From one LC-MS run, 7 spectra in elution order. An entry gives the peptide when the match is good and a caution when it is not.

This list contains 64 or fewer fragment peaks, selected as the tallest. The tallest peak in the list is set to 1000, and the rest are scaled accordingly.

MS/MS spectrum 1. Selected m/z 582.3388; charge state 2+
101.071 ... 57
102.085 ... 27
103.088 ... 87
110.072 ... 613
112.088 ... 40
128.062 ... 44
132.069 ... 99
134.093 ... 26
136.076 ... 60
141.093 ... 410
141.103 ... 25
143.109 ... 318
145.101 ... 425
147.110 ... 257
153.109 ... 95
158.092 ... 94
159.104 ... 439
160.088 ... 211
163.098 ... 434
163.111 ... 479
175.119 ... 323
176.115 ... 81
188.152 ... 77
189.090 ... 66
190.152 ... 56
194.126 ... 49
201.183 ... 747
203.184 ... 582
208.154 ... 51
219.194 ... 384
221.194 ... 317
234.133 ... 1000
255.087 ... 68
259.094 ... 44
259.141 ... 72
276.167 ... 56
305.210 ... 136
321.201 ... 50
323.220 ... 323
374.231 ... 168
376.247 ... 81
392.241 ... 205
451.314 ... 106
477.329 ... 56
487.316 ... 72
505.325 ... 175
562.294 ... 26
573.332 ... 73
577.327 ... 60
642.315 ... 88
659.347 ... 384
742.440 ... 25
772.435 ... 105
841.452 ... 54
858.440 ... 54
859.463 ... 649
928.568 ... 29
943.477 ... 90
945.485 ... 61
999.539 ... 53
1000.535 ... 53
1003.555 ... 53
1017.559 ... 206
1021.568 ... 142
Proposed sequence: [+304.2054]-SLPASQTR (0.85)
Modified residues: an iTRAQ 8-plex tag on the N-terminus
Chemical formula: C42[13C]7H86N15[15N]O16
Precursor neutral mass: 1162.663 Da
Marked peaks:
101.071 ... 57 <imm(Q)>
102.085 ... 27 <none>
103.088 ... 87 <none>
110.072 ... 613 <none>
112.088 ... 40 <imm(R-NH3)>
128.062 ... 44 <none>
132.069 ... 99 <none>
134.093 ... 26 <none>
136.076 ... 60 <none>
141.093 ... 410 <none>
141.103 ... 25 <none>
143.109 ... 318 <none>
145.101 ... 425 <none>
147.110 ... 257 <none>
153.109 ... 95 <none>
158.092 ... 94 <y1-NH3>
159.104 ... 439 <none>
160.088 ... 211 <none>
163.098 ... 434 <none>
163.111 ... 479 <none>
175.119 ... 323 <y1>
176.115 ... 81 <none>
188.152 ... 77 <none>
189.090 ... 66 <none>
190.152 ... 56 <none>
194.126 ... 49 <none>
201.183 ... 747 <none>
203.184 ... 582 <none>
208.154 ... 51 <none>
219.194 ... 384 <none>
221.194 ... 317 <none>
234.133 ... 1000 <none>
255.087 ... 68 <none>
259.094 ... 44 <none>
259.141 ... 72 <y2-NH3>
276.167 ... 56 <y2>
305.210 ... 136 <intact tag>
321.201 ... 50 <none>
323.220 ... 323 <none>
374.231 ... 168 <none>
376.247 ... 81 <none>
392.241 ... 205 <b1>
451.314 ... 106 <none>
477.329 ... 56 <a2>
487.316 ... 72 <b2-H2O>
505.325 ... 175 <b2>
562.294 ... 26 <y5>
573.332 ... 73 <precursor-H2O(2+)>
577.327 ... 60 <none>
642.315 ... 88 <y6-NH3>
659.347 ... 384 <y6>
742.440 ... 25 <b5-H2O>
772.435 ... 105 <y7>
841.452 ... 54 <none>
858.440 ... 54 <none>
859.463 ... 649 <none>
928.568 ... 29 <none>
943.477 ... 90 <none>
945.485 ... 61 <none>
999.539 ... 53 <none>
1000.535 ... 53 <none>
1003.555 ... 53 <none>
1017.559 ... 206 <none>
1021.568 ... 142 <none>

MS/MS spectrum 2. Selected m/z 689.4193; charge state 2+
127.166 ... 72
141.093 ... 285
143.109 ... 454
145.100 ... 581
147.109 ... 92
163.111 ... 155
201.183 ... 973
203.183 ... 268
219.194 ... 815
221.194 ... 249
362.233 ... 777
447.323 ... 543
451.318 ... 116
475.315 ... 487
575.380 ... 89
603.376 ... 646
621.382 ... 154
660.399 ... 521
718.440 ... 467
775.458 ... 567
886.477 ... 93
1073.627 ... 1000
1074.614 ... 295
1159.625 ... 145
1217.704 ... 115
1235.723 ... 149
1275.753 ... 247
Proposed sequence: [+304.2054]-GLQGPP[+15.9949]GK[+304.2054] (0.75)
Precursor neutral mass: 1376.824 Da
Marked peaks:
127.166 ... 72 <none>
141.093 ... 285 <none>
143.109 ... 454 <none>
145.100 ... 581 <none>
147.109 ... 92 <none>
163.111 ... 155 <none>
201.183 ... 973 <none>
203.183 ... 268 <none>
219.194 ... 815 <none>
221.194 ... 249 <none>
362.233 ... 777 <b1>
447.323 ... 543 <a2>
451.318 ... 116 <y1>
475.315 ... 487 <b2>
575.380 ... 89 <a3>
603.376 ... 646 <b3>
621.382 ... 154 <y3>
660.399 ... 521 <b4>
718.440 ... 467 <y4>
775.458 ... 567 <y5>
886.477 ... 93 <none>
1073.627 ... 1000 <none>
1074.614 ... 295 <none>
1159.625 ... 145 <none>
1217.704 ... 115 <none>
1235.723 ... 149 <none>
1275.753 ... 247 <none>

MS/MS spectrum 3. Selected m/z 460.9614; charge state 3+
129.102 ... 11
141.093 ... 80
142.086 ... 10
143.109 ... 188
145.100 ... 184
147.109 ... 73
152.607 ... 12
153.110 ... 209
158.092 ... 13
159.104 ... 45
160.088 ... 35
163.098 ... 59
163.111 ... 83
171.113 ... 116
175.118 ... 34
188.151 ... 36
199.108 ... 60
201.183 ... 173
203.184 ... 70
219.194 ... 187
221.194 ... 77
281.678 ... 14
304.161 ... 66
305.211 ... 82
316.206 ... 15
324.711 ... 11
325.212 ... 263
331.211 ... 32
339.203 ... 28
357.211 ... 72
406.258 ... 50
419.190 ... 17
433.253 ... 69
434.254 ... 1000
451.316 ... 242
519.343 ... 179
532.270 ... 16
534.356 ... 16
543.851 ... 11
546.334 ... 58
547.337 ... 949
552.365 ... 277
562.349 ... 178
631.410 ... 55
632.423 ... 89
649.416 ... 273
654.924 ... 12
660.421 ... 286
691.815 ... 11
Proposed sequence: [+304.2054]-ELLAPTK[+304.2054] selected as M+1 (0.55); [+304.2054]-ELLATPK[+304.2054] selected as M+1 (0.20)
These differ by one swap of neighbours.
Precursor neutral mass: 1379.862 Da (M+1 peak)
Marked peaks (top candidate):
129.102 ... 11 <none>
141.093 ... 80 <none>
142.086 ... 10 <none>
143.109 ... 188 <none>
145.100 ... 184 <none>
147.109 ... 73 <none>
152.607 ... 12 <none>
153.110 ... 209 <none>
158.092 ... 13 <none>
159.104 ... 45 <none>
160.088 ... 35 <none>
163.098 ... 59 <none>
163.111 ... 83 <none>
171.113 ... 116 <internal PT-CO>
175.118 ... 34 <none>
188.151 ... 36 <none>
199.108 ... 60 <internal PT>
201.183 ... 173 <none>
203.184 ... 70 <none>
219.194 ... 187 <none>
221.194 ... 77 <none>
281.678 ... 14 <none>
304.161 ... 66 <none>
305.211 ... 82 <intact tag>
316.206 ... 15 <y3-H2O(2+)>
324.711 ... 11 <none>
325.212 ... 263 <y3(2+)>
331.211 ... 32 <none>
339.203 ... 28 <none>
357.211 ... 72 <none>
406.258 ... 50 <a1>
419.190 ... 17 <none>
433.253 ... 69 <none>
434.254 ... 1000 <b1>
451.316 ... 242 <y1>
519.343 ... 179 <a2>
532.270 ... 16 <none>
534.356 ... 16 <y2-H2O>
543.851 ... 11 <none>
546.334 ... 58 <none>
547.337 ... 949 <b2>
552.365 ... 277 <y2>
562.349 ... 178 <none>
631.410 ... 55 <y3-H2O>
632.423 ... 89 <a3>
649.416 ... 273 <y3>
654.924 ... 12 <none>
660.421 ... 286 <b3>
691.815 ... 11 <none>

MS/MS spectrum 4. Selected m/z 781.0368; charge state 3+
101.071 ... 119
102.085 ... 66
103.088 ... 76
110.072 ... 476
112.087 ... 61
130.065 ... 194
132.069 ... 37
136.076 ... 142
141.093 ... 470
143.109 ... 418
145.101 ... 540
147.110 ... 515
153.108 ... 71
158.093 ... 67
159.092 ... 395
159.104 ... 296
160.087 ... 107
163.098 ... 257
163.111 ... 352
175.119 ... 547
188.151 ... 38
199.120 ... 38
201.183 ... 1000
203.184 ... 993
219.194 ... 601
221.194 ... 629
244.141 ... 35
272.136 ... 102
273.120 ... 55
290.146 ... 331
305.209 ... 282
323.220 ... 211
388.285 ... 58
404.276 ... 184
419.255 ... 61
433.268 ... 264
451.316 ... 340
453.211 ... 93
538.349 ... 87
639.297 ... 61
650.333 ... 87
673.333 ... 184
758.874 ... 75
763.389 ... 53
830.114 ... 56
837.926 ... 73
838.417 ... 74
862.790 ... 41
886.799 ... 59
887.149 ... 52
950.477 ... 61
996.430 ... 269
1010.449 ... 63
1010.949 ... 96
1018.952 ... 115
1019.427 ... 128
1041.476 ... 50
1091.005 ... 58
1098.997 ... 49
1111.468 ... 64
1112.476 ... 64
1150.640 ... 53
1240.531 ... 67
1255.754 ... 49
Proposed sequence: [+304.2054]-QC[+45.9877]SK[+304.2054]EDGGGWWYN[+0.9840]R (0.90)
Precursor neutral mass: 2340.089 Da
Marked peaks:
101.071 ... 119 <imm(Q)>
102.085 ... 66 <none>
103.088 ... 76 <none>
110.072 ... 476 <none>
112.087 ... 61 <imm(R-NH3)>
130.065 ... 194 <none>
132.069 ... 37 <none>
136.076 ... 142 <imm(Y)>
141.093 ... 470 <none>
143.109 ... 418 <none>
145.101 ... 540 <none>
147.110 ... 515 <none>
153.108 ... 71 <none>
158.093 ... 67 <y1-NH3>
159.092 ... 395 <imm(W)>
159.104 ... 296 <none>
160.087 ... 107 <none>
163.098 ... 257 <none>
163.111 ... 352 <none>
175.119 ... 547 <y1>
188.151 ... 38 <none>
199.120 ... 38 <none>
201.183 ... 1000 <none>
203.184 ... 993 <none>
219.194 ... 601 <none>
221.194 ... 629 <none>
244.141 ... 35 <none>
272.136 ... 102 <y2-H2O>
273.120 ... 55 <y2-NH3>
290.146 ... 331 <y2>
305.209 ... 282 <none>
323.220 ... 211 <none>
388.285 ... 58 <none>
404.276 ... 184 <none>
419.255 ... 61 <none>
433.268 ... 264 <b1>
451.316 ... 340 <none>
453.211 ... 93 <y3>
538.349 ... 87 <none>
639.297 ... 61 <y4>
650.333 ... 87 <none>
673.333 ... 184 <b6(2+)>
758.874 ... 75 <b9(2+)>
763.389 ... 53 <none>
830.114 ... 56 <none>
837.926 ... 73 <none>
838.417 ... 74 <none>
862.790 ... 41 <none>
886.799 ... 59 <none>
887.149 ... 52 <none>
950.477 ... 61 <none>
996.430 ... 269 <y8>
1010.449 ... 63 <none>
1010.949 ... 96 <none>
1018.952 ... 115 <none>
1019.427 ... 128 <none>
1041.476 ... 50 <none>
1091.005 ... 58 <none>
1098.997 ... 49 <none>
1111.468 ... 64 <y9>
1112.476 ... 64 <y9 M+1>
1150.640 ... 53 <none>
1240.531 ... 67 <none>
1255.754 ... 49 <none>

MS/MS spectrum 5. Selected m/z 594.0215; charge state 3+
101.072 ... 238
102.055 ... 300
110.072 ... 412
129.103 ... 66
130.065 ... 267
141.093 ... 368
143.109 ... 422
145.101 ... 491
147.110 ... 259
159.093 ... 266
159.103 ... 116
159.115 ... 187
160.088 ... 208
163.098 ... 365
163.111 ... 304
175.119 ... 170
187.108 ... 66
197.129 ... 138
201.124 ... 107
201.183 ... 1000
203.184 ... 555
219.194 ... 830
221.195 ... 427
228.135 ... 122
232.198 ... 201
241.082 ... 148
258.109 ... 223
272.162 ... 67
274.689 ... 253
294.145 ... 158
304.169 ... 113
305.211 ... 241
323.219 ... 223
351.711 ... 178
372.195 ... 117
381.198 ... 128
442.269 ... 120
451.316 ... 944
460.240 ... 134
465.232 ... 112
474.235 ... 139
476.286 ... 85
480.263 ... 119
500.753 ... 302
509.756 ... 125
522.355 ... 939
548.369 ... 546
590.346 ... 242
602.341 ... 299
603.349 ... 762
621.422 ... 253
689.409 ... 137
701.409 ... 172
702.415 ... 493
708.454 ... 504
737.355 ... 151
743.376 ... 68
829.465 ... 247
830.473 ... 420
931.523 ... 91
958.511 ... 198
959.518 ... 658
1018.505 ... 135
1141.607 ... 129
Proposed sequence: [+304.2054]-HTMSWAVIPK[+304.2054] selected as M+2 (0.90)
Modified residues: an iTRAQ 8-plex tag on the N-terminus and an iTRAQ 8-plex tag on K10
Chemical formula: C68[13C]14H132N20[15N]2O19S
Precursor neutral mass: 1779.043 Da (M+2 peak)
Marked peaks:
101.072 ... 238 <none>
102.055 ... 300 <none>
110.072 ... 412 <imm(H)>
129.103 ... 66 <none>
130.065 ... 267 <none>
141.093 ... 368 <none>
143.109 ... 422 <none>
145.101 ... 491 <none>
147.110 ... 259 <none>
159.093 ... 266 <imm(W)>
159.103 ... 116 <none>
159.115 ... 187 <none>
160.088 ... 208 <none>
163.098 ... 365 <none>
163.111 ... 304 <none>
175.119 ... 170 <none>
187.108 ... 66 <none>
197.129 ... 138 <none>
201.124 ... 107 <none>
201.183 ... 1000 <none>
203.184 ... 555 <none>
219.194 ... 830 <none>
221.195 ... 427 <none>
228.135 ... 122 <none>
232.198 ... 201 <none>
241.082 ... 148 <none>
258.109 ... 223 <none>
272.162 ... 67 <b2(2+)>
274.689 ... 253 <y2(2+)>
294.145 ... 158 <none>
304.169 ... 113 <none>
305.211 ... 241 <intact tag>
323.219 ... 223 <none>
351.711 ... 178 <none>
372.195 ... 117 <b4-H2O(2+)>
381.198 ... 128 <b4(2+)>
442.269 ... 120 <b1>
451.316 ... 944 <y1>
460.240 ... 134 <none>
465.232 ... 112 <b5-H2O(2+)>
474.235 ... 139 <b5(2+)>
476.286 ... 85 <none>
480.263 ... 119 <none>
500.753 ... 302 <b6-H2O(2+)>
509.756 ... 125 <b6(2+)>
522.355 ... 939 <none>
548.369 ... 546 <y2>
590.346 ... 242 <none>
602.341 ... 299 <none>
603.349 ... 762 <none>
621.422 ... 253 <none>
689.409 ... 137 <none>
701.409 ... 172 <none>
702.415 ... 493 <none>
708.454 ... 504 <none>
737.355 ... 151 <none>
743.376 ... 68 <b4-H2O>
829.465 ... 247 <none>
830.473 ... 420 <none>
931.523 ... 91 <none>
958.511 ... 198 <none>
959.518 ... 658 <none>
1018.505 ... 135 <b6>
1141.607 ... 129 <none>

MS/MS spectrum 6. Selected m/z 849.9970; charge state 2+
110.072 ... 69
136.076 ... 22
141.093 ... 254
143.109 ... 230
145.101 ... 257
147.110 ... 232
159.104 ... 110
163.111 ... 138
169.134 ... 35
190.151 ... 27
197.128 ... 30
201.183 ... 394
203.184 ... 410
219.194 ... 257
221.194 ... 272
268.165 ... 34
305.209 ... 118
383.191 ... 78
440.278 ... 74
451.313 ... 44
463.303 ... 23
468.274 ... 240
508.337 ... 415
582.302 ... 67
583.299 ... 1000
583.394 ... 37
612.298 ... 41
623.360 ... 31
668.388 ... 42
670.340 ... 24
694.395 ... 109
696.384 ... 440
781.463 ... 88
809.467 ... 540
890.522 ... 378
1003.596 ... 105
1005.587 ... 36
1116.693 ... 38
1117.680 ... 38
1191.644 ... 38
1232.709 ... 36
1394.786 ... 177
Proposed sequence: [+304.2054]-YN[+0.9840]ILPVADGK[+304.2054] (0.99)
Modified residues: an iTRAQ 8-plex tag on the N-terminus, deamidation on N2 and an iTRAQ 8-plex tag on K10
Chemical formula: C64[13C]14H127N17[15N]2O22
Precursor neutral mass: 1697.979 Da
Marked peaks:
110.072 ... 69 <none>
136.076 ... 22 <imm(Y)>
141.093 ... 254 <none>
143.109 ... 230 <none>
145.101 ... 257 <none>
147.110 ... 232 <none>
159.104 ... 110 <none>
163.111 ... 138 <none>
169.134 ... 35 <internal PV-CO>
190.151 ... 27 <none>
197.128 ... 30 <internal PV>
201.183 ... 394 <none>
203.184 ... 410 <none>
219.194 ... 257 <none>
221.194 ... 272 <none>
268.165 ... 34 <internal PVA>
305.209 ... 118 <intact tag>
383.191 ... 78 <internal PVAD>
440.278 ... 74 <a1>
451.313 ... 44 <y1>
463.303 ... 23 <none>
468.274 ... 240 <b1>
508.337 ... 415 <y2>
582.302 ... 67 <none>
583.299 ... 1000 <b2>
583.394 ... 37 <none>
612.298 ... 41 <none>
623.360 ... 31 <y3>
668.388 ... 42 <a3>
670.340 ... 24 <none>
694.395 ... 109 <y4>
696.384 ... 440 <b3>
781.463 ... 88 <none>
809.467 ... 540 <b4>
890.522 ... 378 <y6>
1003.596 ... 105 <y7>
1005.587 ... 36 <b6>
1116.693 ... 38 <y8>
1117.680 ... 38 <none>
1191.644 ... 38 <b8>
1232.709 ... 36 <none>
1394.786 ... 177 <none>

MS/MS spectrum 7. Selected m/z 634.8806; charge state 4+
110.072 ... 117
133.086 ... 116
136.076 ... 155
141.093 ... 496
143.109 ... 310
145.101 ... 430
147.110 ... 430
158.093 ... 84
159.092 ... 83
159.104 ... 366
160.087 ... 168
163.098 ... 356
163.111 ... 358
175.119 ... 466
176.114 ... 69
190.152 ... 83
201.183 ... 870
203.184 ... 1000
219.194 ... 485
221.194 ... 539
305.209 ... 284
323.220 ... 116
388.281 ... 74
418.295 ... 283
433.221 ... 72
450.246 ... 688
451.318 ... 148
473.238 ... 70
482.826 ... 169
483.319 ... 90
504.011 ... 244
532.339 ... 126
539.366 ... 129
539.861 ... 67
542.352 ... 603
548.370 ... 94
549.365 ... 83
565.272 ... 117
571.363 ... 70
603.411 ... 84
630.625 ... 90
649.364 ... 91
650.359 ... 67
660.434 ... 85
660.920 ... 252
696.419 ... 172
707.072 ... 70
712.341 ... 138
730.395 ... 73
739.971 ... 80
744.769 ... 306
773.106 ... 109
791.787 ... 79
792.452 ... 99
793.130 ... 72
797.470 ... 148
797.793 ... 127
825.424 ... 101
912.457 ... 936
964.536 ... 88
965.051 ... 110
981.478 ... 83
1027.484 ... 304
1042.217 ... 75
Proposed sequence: [+304.2054]-INK[+304.2054]LK[+304.2054]N[+0.9840]SLFDFQR (0.99)
Modified residues: an iTRAQ 8-plex tag on the N-terminus, an iTRAQ 8-plex tag on K3, an iTRAQ 8-plex tag on K5 and deamidation on N6
Chemical formula: C95[13C]21H190N29[15N]3O30
Precursor neutral mass: 2535.493 Da
Marked peaks:
110.072 ... 117 <none>
133.086 ... 116 <none>
136.076 ... 155 <none>
141.093 ... 496 <none>
143.109 ... 310 <none>
145.101 ... 430 <none>
147.110 ... 430 <none>
158.093 ... 84 <y1-NH3>
159.092 ... 83 <none>
159.104 ... 366 <none>
160.087 ... 168 <none>
163.098 ... 356 <none>
163.111 ... 358 <none>
175.119 ... 466 <y1>
176.114 ... 69 <none>
190.152 ... 83 <none>
201.183 ... 870 <none>
203.184 ... 1000 <none>
219.194 ... 485 <none>
221.194 ... 539 <none>
305.209 ... 284 <none>
323.220 ... 116 <none>
388.281 ... 74 <none>
418.295 ... 283 <b1>
433.221 ... 72 <y3-NH3>
450.246 ... 688 <y3>
451.318 ... 148 <none>
473.238 ... 70 <none>
482.826 ... 169 <b3(2+)>
483.319 ... 90 <none>
504.011 ... 244 <b5(3+)>
532.339 ... 126 <b2>
539.366 ... 129 <b4(2+)>
539.861 ... 67 <none>
542.352 ... 603 <b6(3+)>
548.370 ... 94 <none>
549.365 ... 83 <none>
565.272 ... 117 <y4>
571.363 ... 70 <b7(3+)>
603.411 ... 84 <none>
630.625 ... 90 <precursor-NH3(4+)>
649.364 ... 91 <none>
650.359 ... 67 <none>
660.434 ... 85 <internal NK[+304.2054]L>
660.920 ... 252 <none>
696.419 ... 172 <b10(3+)>
707.072 ... 70 <y12(3+)>
712.341 ... 138 <y5>
730.395 ... 73 <y9(2+)>
739.971 ... 80 <none>
744.769 ... 306 <none>
773.106 ... 109 <none>
791.787 ... 79 <none>
792.452 ... 99 <none>
793.130 ... 72 <none>
797.470 ... 148 <none>
797.793 ... 127 <none>
825.424 ... 101 <y6>
912.457 ... 936 <y7>
964.536 ... 88 <none>
965.051 ... 110 <none>
981.478 ... 83 <none>
1027.484 ... 304 <y8>
1042.217 ... 75 <none>

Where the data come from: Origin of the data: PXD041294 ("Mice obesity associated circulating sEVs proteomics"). The study asks how obesity changes the protein cargo of circulating small extracellular vesicles (sEVs) and how this affects breast cancer. Plasma sEVs from C57BL/6 mice fed a high fat diet or a matched control diet (4 female and 4 male each) were profiled by iTRAQ 8-plex quantitative proteomics, with all groups pooled into one labelled mixture. Protease: trypsin. Acquired on Q Exactive.